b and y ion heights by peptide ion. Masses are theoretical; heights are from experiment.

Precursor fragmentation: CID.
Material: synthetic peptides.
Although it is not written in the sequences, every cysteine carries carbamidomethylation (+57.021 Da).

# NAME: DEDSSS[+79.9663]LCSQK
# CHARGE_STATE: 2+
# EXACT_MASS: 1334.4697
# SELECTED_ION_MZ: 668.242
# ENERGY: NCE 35
245.077 / 900 (b2)
275.171 / 200 (y2)
360.104 / 1300 (b3)
362.203 / 2100 (y3)
401.662 / 300 (y6^2)
445.178 / 100 (y7^2)
447.136 / 1300 (b4)
488.694 / 500 (y8^2)
522.234 / 2700 (y4)
534.168 / 400 (b5)
546.207 / 1600 (y9^2)
610.729 / 10000 (y10^2)
635.318 / 1200 (y5)
802.316 / 1300 (y6)
814.250 / 300 (b7)
889.349 / 1300 (y7)
974.281 / 500 (b8)
976.381 / 1300 (y8)
1091.407 / 1600 (y9)
1189.371 / 400 (b10)

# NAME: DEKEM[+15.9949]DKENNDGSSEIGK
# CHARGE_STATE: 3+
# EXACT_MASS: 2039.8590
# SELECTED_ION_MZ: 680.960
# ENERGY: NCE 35
204.134 / 1538 (y2)
245.077 / 769 (b2)
317.218 / 4229 (y3)
373.172 / 769 (b3)
446.261 / 1154 (y4)
453.712 / 385 (y9^2)
502.214 / 2692 (b4)
511.211 / 1538 (b8^2)
533.293 / 2308 (y5)
568.232 / 1538 (b9^2)
575.255 / 385 (y11^2)
620.325 / 2308 (y6)
625.254 / 3845 (b10^2)
639.302 / 5384 (y12^2)
649.250 / 2692 (b5)
696.815 / 1922 (y13^2)
711.278 / 385 (b12^2)
754.794 / 769 (b13^2)
764.277 / 3076 (b6)
770.333 / 5384 (y14^2)
792.373 / 6537 (y8)
798.310 / 385 (b14^2)
834.854 / 10000 (y15^2)
862.831 / 5384 (b15^2)
892.372 / 1538 (b7)
898.902 / 4616 (y16^2)
906.416 / 3461 (y9)
919.373 / 2308 (b16^2)
947.884 / 769 (b17^2)
1020.459 / 2692 (y10)
1021.414 / 1922 (b8)
1149.502 / 1154 (y11)

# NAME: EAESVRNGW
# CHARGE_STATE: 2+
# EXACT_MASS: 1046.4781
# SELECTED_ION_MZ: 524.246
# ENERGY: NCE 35
201.087 / 1228 (b2)
205.097 / 3684 (y1)
262.119 / 877 (y2)
316.169 / 877 (y5^2)
330.130 / 526 (b3)
359.685 / 877 (y6^2)
376.162 / 1228 (y3)
417.162 / 351 (b4)
422.201 / 877 (b8^2)
424.206 / 1228 (y7^2)
459.725 / 2983 (y8^2)
516.230 / 9824 (b5)
532.263 / 10000 (y4)
631.331 / 2106 (y5)
672.331 / 702 (b6)
718.363 / 2983 (y6)
786.374 / 175 (b7)
843.396 / 1228 (b8)
847.406 / 1578 (y7)

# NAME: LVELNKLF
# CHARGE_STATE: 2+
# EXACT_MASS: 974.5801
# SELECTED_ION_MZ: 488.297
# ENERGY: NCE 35
166.086 / 3999 (y1)
213.160 / 3601 (b2)
279.170 / 800 (y2)
342.202 / 933 (b3)
349.216 / 267 (b6^2)
382.221 / 800 (y6^2)
405.758 / 2666 (b7^2)
407.265 / 400 (y3)
431.755 / 800 (y7^2)
455.286 / 800 (b4)
521.308 / 1333 (y4)
569.329 / 400 (b5)
634.392 / 2267 (y5)
697.424 / 2000 (b6)
763.435 / 10000 (y6)
810.508 / 7466 (b7)
862.503 / 533 (y7)